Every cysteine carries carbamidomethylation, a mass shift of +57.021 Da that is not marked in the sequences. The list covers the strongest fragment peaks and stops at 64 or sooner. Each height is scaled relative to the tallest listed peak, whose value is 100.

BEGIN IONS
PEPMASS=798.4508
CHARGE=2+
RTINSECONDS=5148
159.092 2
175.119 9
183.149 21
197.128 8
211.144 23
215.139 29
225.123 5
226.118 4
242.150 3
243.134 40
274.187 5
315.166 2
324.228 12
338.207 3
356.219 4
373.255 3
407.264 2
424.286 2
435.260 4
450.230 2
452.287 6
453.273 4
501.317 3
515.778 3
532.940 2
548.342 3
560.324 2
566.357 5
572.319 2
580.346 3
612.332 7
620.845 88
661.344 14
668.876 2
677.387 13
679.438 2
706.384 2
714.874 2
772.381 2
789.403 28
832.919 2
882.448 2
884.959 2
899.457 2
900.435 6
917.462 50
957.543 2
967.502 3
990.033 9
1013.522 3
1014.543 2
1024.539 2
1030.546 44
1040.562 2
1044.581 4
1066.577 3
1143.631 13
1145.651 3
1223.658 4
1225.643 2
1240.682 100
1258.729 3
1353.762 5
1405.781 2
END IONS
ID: ELLPLLQQCQVVR
How sure: 0.99
Competing matches: none close
Elemental formula: C70H122N20O20S
Matched intensity: 88%
Cleavages seen: 11 of 12
Taxon: Homo sapiens
Neutral mass: 1594.887 Da
Residues whose order the peaks leave open: E1-L2
Fragment ions: {"175.119": "y1", "183.149": "internal LP-CO", "211.144": "internal LP", "215.139": "a2", "225.123": "b2-H2O", "242.150": "internal LQ", "243.134": "b2", "274.187": "y2", "324.228": "internal LLP", "338.207": "b3-H2O", "356.219": "b3", "373.255": "y3", "435.260": "b4-H2O", "452.287": "internal PLLQ", "453.273": "b4", "501.317": "y4", "515.778": "y8²⁺", "548.342": "b5-H2O", "566.357": "b5", "572.319": "y9²⁺", "580.346": "internal PLLQQ", "612.332": "y10-NH3²⁺", "620.845": "y10²⁺", "661.344": "y5", "668.876": "y11-NH3²⁺", "677.387": "y11²⁺", "679.438": "b6", "772.381": "y6-NH3", "789.403": "y6", "900.435": "y7-NH3", "917.462": "y7", "1013.522": "y8-NH3", "1030.546": "y8", "1143.631": "y9", "1240.682": "y10", "1353.762": "y11"}

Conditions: Derived from Homo sapiens. Recorded for this sample: strain: NB4; material: cells; medium: RPMI-1640; method: label-free nanoLC-MS/MS, Q Exactive, Top10 HCD. Fragmentation was done with HCD.